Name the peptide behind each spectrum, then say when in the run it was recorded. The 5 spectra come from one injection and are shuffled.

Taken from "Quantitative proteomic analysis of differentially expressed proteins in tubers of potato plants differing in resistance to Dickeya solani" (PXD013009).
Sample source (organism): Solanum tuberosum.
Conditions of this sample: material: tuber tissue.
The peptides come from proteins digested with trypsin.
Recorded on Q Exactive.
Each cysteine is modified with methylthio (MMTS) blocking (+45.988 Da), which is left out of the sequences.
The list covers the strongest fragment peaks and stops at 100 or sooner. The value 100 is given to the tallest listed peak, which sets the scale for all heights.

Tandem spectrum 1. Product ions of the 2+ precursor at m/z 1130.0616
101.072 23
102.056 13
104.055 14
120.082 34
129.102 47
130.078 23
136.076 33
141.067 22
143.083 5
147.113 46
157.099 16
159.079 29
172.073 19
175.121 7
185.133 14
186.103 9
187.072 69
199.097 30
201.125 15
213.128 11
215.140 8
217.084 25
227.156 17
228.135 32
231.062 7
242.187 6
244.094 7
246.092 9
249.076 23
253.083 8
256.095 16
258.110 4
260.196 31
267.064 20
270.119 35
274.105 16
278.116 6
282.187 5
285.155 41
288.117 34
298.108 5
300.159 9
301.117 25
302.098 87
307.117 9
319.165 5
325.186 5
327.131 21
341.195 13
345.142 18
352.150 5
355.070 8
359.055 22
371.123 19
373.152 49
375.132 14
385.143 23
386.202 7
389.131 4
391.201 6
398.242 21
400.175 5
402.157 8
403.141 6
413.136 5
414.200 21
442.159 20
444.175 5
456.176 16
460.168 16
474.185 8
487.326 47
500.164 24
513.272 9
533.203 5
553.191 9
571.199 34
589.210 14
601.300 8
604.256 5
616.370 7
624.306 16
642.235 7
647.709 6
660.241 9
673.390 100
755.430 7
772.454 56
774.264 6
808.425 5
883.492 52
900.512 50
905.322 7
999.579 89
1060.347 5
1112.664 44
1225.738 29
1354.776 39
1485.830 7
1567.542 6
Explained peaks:
imm(E)	102.056
imm(M)	104.055
y1-H2O+	129.102
y1+	147.113
a2+	159.079
b2+	187.072
int. SE	217.084
int. VQ	228.135
int. DD	231.062
y2-H2O+	242.187
int. EN	244.094
y2+	260.196
a3+	274.105
int. QVG	285.155
int. ASE	288.117
b3+	302.098
int. NME	375.132
int. DDAS	389.131
int. QVGE	414.200
b5-H2O+	442.159
b5+	460.168
y4+	487.326
b6-H2O+	571.199
b6+	589.210
y5+	616.370
b7-H2O+	642.235
b7+	660.241
y6+	673.390
y7-NH3+	755.430
y7+	772.454
y8-NH3+	883.492
y8+	900.512
b9+	905.322
y9+	999.579
y10+	1112.664
y11+	1225.738
y12+	1354.776
y13+	1485.830
Putative peptide: ADDASEANMELLVQVGENLLK
ID confidence: very strong
Close rivals: none in contention
Elution time: 176.5 minutes

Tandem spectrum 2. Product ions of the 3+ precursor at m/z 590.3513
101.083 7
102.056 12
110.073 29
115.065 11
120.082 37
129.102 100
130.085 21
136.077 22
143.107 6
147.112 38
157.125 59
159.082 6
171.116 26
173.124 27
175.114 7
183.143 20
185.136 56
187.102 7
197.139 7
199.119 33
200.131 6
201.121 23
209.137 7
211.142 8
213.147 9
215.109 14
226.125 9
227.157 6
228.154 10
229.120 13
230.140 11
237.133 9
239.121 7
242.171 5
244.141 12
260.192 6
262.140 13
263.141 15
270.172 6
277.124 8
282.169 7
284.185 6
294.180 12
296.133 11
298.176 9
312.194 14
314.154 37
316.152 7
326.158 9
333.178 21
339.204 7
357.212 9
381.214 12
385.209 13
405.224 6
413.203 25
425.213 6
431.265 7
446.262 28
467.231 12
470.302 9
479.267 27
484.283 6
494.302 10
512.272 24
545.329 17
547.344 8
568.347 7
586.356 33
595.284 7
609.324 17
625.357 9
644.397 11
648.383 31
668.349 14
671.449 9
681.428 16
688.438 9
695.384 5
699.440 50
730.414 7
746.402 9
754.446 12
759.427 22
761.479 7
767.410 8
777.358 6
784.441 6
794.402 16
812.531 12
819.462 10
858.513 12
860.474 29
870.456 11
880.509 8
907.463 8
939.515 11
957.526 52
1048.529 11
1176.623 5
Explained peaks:
y1-H2O+	129.102
y1-NH3+	130.085
y1+	147.112
y2+	262.140
int. LPT-H2O	294.180
int. LPT	312.194
y3-NH3+	316.152
y3+	333.178
int. GVSL	357.212
int. PTDV	413.203
y4+	446.262
y9++	479.267
int. PTDVV	512.272
y5+	545.329
b6-H2O+	568.347
b6+	586.356
int. PTDVVI	625.357
y6+	644.397
a7+	671.449
b7-H2O+	681.428
b7+	699.440
y7+	759.427
b8+	812.531
y8+	860.474
y9-H2O+	939.515
y9+	957.526
Putative peptide: TKGVSLLLPTDVVIADK
ID confidence: very strong
Close rivals: none in contention
Elution time: 97.4 minutes

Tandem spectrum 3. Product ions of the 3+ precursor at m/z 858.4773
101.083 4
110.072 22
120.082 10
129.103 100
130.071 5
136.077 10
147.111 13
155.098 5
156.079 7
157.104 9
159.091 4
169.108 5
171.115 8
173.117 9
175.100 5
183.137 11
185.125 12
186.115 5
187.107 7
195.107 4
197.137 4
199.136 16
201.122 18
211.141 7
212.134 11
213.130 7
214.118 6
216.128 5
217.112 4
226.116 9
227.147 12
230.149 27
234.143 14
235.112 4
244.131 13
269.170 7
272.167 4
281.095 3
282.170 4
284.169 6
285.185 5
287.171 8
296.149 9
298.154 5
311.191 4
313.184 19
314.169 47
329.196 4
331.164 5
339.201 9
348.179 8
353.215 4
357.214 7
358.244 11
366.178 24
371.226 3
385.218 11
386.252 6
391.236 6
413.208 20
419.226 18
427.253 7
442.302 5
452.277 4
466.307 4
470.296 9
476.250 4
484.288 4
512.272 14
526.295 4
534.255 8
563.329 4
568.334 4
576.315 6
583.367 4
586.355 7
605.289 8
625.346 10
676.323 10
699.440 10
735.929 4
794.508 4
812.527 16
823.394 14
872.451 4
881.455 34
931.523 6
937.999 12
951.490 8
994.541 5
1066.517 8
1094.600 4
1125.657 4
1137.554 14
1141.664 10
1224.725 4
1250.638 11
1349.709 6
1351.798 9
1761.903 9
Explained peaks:
imm(F)	120.082
y1-H2O+	129.103
y1+	147.111
int. GVS-H2O	226.116
b2+	230.149
y2+	234.143
int. GVS	244.131
b3+	287.171
int. DVV	314.169
y3-NH3+	331.164
int. GVSL	357.214
y4+	419.226
int. DVVI	427.253
y9++	476.250
int. PTDVV	512.272
y5+	534.255
b11++	563.329
b6+	586.355
y6+	605.289
y7+	676.323
b7+	699.440
b8-H2O+	794.508
b8+	812.527
y8+	823.394
y17-H2O++	872.451
y17++	881.455
y18++	937.999
y9+	951.490
y19++	994.541
y10+	1066.517
y21++	1094.600
b11+	1125.657
y11+	1137.554
b12+	1224.725
y12+	1250.638
y13+	1349.709
y17+	1761.903
Putative peptide: TKGVSLLLPTDVVIADKFAADANSK
ID confidence: very strong
Close rivals: none in contention
Likely interfering peptide: LDHPLPLPSVLGSPFK [z=2] - b3+ 366.178, y3+ 391.236, b5+ 576.315, y9+ 931.523, y11+ 1141.664, y13+ 1351.798
Elution time: 106.8 minutes

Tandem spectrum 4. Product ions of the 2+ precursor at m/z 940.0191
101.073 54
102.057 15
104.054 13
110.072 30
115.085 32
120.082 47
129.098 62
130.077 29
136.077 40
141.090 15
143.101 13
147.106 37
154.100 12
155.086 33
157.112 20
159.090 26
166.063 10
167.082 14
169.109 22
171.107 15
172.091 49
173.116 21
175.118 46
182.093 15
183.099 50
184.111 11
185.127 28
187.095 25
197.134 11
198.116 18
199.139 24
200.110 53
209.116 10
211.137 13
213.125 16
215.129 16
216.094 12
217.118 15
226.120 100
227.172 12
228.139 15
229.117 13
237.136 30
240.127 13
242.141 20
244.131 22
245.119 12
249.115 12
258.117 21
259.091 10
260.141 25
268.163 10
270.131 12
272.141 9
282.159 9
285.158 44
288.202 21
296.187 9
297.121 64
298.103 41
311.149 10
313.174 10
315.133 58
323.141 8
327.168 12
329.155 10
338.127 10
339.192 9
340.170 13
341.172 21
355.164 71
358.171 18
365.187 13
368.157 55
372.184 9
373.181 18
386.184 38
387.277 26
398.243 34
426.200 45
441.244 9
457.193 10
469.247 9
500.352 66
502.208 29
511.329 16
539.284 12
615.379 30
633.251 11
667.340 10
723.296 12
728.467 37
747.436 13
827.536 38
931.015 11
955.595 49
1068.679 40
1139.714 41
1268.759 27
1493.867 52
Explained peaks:
a1+	101.073
y1+	175.118
b2-H2O+	182.093
y2+	288.202
b3-H2O+	297.121
b3-NH3+	298.103
b3+	315.133
int. PQE	355.164
b4-H2O+	368.157
int. APQE	426.200
y4+	500.352
int. PQEAL	539.284
y5+	615.379
int. PQEALQ	667.340
b7-NH3+	723.296
y6+	728.467
y13++	747.436
y7+	827.536
precursor-H2O++	931.015
y8+	955.595
y9+	1068.679
y10+	1139.714
y11+	1268.759
y13+	1493.867
Putative peptide: QADAPQEALQVLDIVLR
ID confidence: very strong
Close rivals: none in contention
Elution time: 148.4 minutes

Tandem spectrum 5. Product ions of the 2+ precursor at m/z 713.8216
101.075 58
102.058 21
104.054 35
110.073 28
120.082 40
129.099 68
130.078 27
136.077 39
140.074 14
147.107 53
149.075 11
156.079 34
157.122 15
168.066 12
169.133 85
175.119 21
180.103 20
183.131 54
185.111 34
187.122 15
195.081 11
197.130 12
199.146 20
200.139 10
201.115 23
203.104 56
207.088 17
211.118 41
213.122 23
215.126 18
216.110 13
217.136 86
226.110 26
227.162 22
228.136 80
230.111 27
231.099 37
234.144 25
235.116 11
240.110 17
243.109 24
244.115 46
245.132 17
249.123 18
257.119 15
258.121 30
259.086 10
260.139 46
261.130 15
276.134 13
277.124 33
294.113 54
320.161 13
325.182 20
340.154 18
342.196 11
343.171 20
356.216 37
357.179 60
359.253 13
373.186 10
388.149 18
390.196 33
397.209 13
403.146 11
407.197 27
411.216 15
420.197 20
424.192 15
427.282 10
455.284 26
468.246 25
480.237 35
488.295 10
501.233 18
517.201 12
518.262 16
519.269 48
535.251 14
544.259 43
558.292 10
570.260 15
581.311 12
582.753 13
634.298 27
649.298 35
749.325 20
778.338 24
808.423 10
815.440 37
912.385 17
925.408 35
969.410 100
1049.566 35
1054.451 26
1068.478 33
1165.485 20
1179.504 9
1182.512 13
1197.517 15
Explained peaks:
imm(M)	104.054
imm(F)	120.082
a2+	217.136
b2+	245.132
b3+	373.186
y3+	390.196
y4-NH3+	501.233
y4+	518.262
y9-H2O++	582.753
b5+	649.298
b6+	778.338
y7+	925.408
y8+	1054.451
y9-NH3+	1165.485
y9+	1182.512
Putative peptide: IMQEFEMQNEK
ID confidence: very strong
Close rivals: none in contention
Elution time: 56.8 minutes